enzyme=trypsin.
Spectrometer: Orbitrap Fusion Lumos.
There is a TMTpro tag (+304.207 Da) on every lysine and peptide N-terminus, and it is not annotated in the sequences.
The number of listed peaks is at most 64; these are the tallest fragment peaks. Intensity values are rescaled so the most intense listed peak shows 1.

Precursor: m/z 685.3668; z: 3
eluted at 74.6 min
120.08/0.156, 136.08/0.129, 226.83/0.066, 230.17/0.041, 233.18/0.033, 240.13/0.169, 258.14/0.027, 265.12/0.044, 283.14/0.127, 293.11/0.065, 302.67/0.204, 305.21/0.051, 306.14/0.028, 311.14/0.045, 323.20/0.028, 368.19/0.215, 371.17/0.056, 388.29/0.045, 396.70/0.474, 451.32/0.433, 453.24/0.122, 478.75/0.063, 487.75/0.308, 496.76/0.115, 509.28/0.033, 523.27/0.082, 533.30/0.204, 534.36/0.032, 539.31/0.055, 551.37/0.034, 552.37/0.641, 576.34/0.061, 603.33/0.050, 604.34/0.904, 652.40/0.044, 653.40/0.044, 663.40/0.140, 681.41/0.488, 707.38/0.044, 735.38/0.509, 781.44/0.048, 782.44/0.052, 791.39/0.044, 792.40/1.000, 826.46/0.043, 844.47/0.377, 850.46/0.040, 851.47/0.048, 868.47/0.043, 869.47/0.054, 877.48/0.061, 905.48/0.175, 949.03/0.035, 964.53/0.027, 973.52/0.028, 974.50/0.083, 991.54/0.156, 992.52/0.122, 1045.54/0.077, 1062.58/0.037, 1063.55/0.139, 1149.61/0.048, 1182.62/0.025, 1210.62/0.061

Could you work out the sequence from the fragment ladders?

The precursor at m/z 685.3668, charge 3+, has a neutral mass of 2053.079 Da.

y series, read from the C-terminus, beginning at water plus a proton (19.018):
y1 451.32: +432.30 = K(+304.21)
y2 552.37: +101.05 = T
y3 681.41: +129.04 = E
y4 844.47: +163.06 = Y
y5 991.54: +147.07 = F
y6 1062.58: +71.04 = A
y7 1149.61: +87.03 = S
End of the y ladder to MH+: 904.48 = an unassigned stretch

The b ions, taken from the N-terminus, build up from a proton (1.007):
b? 533.30: +532.29 = maybe M + P, or N + N, after taking off the terminal +304.21; order not shown
b? 604.34: +71.04 = A
b? 735.38: +131.04 = M
b? 792.40: +57.02 = G
b? 905.48: +113.08 = L/I
b? 992.52: +87.04 = S
b? 1063.55: +71.03 = A
b? 1210.62: +147.07 = F

Reading, N- to C-terminus: [532.29]AMGLSAFYETK (unresolved stretches are given as masses). Read L as L or I.

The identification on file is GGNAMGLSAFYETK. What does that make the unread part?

(+304.21)-GGN accounts for the 532.29 gap (calc. 532.293).
The whole peptide comes to 2053.080 Da, against 2053.079 measured.

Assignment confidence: high, 99%
Peak identities: 792.40 = b6; 604.34 = b4; 552.37 = y2; 735.38 = b5; 681.41 = y3; 451.32 = y1; 844.47 = y4; 533.30 = b3; 905.48 = b7; 240.13 = GLS-H2O internal; 120.08 = imm. F; 991.54 = y5; 663.40 = y3-H2O; 1063.55 = b9; 136.08 = imm. Y; 283.14 = FY-CO internal; 992.52 = b8; 974.50 = b8-H2O; 1045.54 = b9-H2O; 293.11 = YE internal; 576.34 = a4; 1210.62 = b10; 877.48 = a7; 305.21 = intact tag; 1149.61 = y7; 311.14 = FY internal; 265.12 = YE-CO internal; 707.38 = a5; 826.46 = y4-H2O; 1062.58 = y6; 534.36 = y2-H2O; 973.52 = y5-H2O; 306.14 = SAF internal; 258.14 = GLS internal; 1182.62 = a10